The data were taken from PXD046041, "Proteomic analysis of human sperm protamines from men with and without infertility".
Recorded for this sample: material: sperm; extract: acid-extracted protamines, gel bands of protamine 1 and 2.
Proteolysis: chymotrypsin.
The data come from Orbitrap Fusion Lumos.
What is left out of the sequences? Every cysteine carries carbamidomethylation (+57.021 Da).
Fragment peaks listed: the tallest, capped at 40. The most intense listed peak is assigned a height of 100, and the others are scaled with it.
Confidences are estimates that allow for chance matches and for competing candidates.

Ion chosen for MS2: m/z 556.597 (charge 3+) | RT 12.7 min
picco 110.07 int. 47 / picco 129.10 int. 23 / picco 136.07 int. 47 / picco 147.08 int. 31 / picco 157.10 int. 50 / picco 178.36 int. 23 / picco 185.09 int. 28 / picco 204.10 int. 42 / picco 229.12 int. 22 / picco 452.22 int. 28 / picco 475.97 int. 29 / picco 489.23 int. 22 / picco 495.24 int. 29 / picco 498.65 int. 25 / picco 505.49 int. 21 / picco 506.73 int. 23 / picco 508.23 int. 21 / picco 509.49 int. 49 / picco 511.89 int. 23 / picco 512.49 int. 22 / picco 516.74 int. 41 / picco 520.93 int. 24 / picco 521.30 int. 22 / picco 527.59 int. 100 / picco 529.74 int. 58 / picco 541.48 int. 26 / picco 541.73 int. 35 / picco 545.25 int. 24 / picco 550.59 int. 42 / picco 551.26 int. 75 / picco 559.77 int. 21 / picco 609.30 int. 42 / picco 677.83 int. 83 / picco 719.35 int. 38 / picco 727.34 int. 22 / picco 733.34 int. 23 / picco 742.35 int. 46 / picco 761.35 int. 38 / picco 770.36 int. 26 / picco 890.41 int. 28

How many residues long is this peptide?
14 amino acid residues.

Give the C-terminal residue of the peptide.
Residue: glutamine (Q).

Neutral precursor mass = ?
Subtract 1.00728 from the m/z and multiply the result by 3: 1666.769 Da.

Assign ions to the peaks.
527.59 is y13³⁺, 677.83 is y11²⁺, 551.26 is y9-NH3²⁺, 157.10 is a2, 110.07 is H immonium, 136.07 is Y immonium, 742.35 is y12²⁺, 550.59 is precursor-H2O³⁺, 609.30 is y10²⁺, 204.10 is y2, 761.35 is b13²⁺, 147.08 is y1, 495.24 is y8²⁺, 452.22 is y11³⁺, 890.41 is y7, 185.09 is b2, 733.34 is y12-H2O²⁺, 727.34 is y6, 229.12 is int(VE), 559.77 is y9²⁺

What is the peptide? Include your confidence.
{"SPEHVEVYERTHGQ": "very high, 99%"}